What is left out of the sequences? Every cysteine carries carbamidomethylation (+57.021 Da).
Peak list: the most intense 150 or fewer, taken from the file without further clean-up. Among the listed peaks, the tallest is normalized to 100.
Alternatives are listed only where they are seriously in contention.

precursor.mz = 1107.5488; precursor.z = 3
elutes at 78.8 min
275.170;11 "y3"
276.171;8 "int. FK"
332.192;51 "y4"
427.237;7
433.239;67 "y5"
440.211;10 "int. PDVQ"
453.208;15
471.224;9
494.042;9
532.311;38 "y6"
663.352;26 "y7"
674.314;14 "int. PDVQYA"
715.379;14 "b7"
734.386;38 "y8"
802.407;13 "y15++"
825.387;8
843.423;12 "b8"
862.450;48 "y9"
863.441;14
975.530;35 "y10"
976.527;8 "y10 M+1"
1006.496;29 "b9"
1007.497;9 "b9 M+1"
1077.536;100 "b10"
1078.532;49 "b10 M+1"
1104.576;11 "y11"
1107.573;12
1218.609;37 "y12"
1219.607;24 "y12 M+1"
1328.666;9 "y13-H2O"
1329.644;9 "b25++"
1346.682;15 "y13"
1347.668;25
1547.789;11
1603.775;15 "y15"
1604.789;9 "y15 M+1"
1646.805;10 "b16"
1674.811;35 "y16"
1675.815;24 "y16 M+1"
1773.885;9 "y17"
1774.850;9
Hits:
1. AGFKPDVQYAPASNTVAEQQNQ(deam)IQAMVTGGAK (confidence 75%)
2. AGFKPDVQYAPASNTVAEQQN(deam)QIQAMVTGGAK (confidence 20%)
Too few site-determining ions to place the modification firmly.
Protein: Sugar ABC transporter substrate-binding protein (xylF, A0A4Y4BA09)

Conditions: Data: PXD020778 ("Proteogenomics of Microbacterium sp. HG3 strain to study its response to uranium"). Sample source (organism): Microbacterium sp. Sample conditions: strain: HG3. Proteolytic enzyme: trypsin. The instrument was Q Exactive HF.